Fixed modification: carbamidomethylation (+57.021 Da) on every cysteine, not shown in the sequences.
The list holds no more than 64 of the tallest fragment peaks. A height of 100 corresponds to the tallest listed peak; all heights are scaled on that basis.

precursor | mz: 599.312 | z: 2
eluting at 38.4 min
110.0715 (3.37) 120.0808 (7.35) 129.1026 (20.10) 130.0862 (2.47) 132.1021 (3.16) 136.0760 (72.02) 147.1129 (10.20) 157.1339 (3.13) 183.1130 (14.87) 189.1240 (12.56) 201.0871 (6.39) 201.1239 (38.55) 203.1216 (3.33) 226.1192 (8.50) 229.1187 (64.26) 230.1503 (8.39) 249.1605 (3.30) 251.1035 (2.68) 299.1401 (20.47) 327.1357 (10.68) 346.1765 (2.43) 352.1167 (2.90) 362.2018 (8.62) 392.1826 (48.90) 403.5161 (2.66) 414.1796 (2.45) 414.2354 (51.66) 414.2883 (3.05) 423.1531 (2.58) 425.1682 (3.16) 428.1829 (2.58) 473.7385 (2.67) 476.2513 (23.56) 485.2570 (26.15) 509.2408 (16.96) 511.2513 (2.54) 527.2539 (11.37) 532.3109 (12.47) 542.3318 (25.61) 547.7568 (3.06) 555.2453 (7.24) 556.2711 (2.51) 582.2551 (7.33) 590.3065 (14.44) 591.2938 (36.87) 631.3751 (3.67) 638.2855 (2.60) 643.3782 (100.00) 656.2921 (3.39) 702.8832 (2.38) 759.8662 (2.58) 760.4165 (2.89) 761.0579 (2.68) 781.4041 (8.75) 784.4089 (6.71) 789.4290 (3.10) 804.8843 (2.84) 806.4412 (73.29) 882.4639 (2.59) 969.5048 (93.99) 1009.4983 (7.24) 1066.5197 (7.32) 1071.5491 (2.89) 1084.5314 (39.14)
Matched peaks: 132.1021 y1, 189.1240 y2, 414.2354 y4, 542.3318 y5, 643.3782 y6, 806.4412 y7, 969.5048 y8, 485.2570 y8^2, 1084.5314 y9, 229.1187 b2, 392.1826 b3, 555.2453 b4, 656.2921 b5, 1009.4983 b8, 1066.5197 b9, 476.2513 y8-H2O^2, 638.2855 b5-H2O, 201.1239 a2, 527.2539 a4, 590.3065 p-H2O^2, 226.1192 internal PQ, 230.1503 internal TK, 299.1401 internal YY-CO, 327.1357 internal YY, 428.1829 internal YYT, 136.0760 imm(Y)
Top hit: LDYYTKPQGL
Assignment confidence: confident
Alternatives: nothing close
Modifications: none
Formula: C56H84N12O17
Monoisotopic mass: 1196.6077 Da
Protein: Ankyrin repeat and MYND domain-containing protein 2 (ANKMY2, Q8IV38)
Measured neutral mass: 1196.609 Da
Order not fixed by the main ion series: P7-Q8

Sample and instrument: This sample is of Homo sapiens origin. Dissociation method: HCD.